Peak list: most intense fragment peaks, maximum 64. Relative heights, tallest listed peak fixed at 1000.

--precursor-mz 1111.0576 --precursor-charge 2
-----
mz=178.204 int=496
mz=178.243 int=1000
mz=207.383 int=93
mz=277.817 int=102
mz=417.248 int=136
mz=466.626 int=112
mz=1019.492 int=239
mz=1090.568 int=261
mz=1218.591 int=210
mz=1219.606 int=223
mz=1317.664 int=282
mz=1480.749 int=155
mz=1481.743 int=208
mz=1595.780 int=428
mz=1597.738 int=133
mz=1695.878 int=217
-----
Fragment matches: y14 = 1595.780 | y12 = 1317.664 | y9 = 1019.492 | y11 = 1218.591 | y13+i = 1481.743 | y13 = 1480.749 | y3 = 417.248
Matches: {"VANELVDYVQASATEVDLER": 0.90}
Molecular formula: C95H153N25O36
Calculated monoisotopic mass: 2220.0910 Da
Backbone bonds with an ion: 6 of 19
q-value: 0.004
From protein: Uncharacterized protein (I4F81_000155, A0ACC3BJ40)
Residues: 213-232
Stretches of unproven order: V1-V6, Q10-A11, S12-D17, L18-R20

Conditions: The origin of the sample is Pyropia haitanensis. Enzymatic digestion was performed using trypsin. Measured on Orbitrap Fusion Lumos (HCD).